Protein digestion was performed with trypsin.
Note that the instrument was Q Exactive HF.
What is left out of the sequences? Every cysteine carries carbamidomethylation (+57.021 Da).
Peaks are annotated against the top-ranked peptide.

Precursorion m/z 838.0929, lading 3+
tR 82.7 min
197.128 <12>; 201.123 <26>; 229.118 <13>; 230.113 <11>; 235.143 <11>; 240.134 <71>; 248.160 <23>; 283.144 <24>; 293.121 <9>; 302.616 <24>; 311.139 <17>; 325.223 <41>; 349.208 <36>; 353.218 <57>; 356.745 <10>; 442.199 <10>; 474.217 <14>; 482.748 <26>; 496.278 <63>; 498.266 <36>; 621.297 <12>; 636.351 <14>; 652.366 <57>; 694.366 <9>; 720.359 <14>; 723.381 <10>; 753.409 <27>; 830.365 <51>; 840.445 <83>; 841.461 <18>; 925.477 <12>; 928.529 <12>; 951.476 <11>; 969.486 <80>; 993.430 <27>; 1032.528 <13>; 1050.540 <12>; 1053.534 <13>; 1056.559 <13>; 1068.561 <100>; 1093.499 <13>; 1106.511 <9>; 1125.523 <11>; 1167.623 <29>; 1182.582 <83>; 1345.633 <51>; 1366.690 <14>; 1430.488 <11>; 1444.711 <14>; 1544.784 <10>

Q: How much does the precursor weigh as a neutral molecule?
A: Taking the proton mass 1.00728 off the m/z and then multiplying by 3 gives 2511.257 Da.

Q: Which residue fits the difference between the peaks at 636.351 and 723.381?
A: The distance between the peaks is 87.030, which fits the residue mass of serine (S), 87.032.

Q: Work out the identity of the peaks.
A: 1068.561 y10+; 1182.582 b12+; 840.445 y8+; 969.486 y9+; 240.134 b3+; 496.278 y4+; 652.366 y6+; 353.218 b4+; 1345.633 b13+; 325.223 a4+; 349.208 y3+; 1167.623 y11+; 753.409 y7+; 201.123 int VE-CO; 248.160 y2+; 1444.711 b14+; 636.351 b6+; 1053.534 b11+; 229.118 int VE; 1050.540 y10-H2O+; 925.477 b9+; 951.476 y9-H2O+; 230.113 int TGA; 723.381 b7+

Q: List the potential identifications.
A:
1. PAAIPWSTTGAEYVVESTGVFTTK	near certain, 99%

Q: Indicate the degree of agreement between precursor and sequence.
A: Expected m/z 838.0917; deviation +1.4 ppm.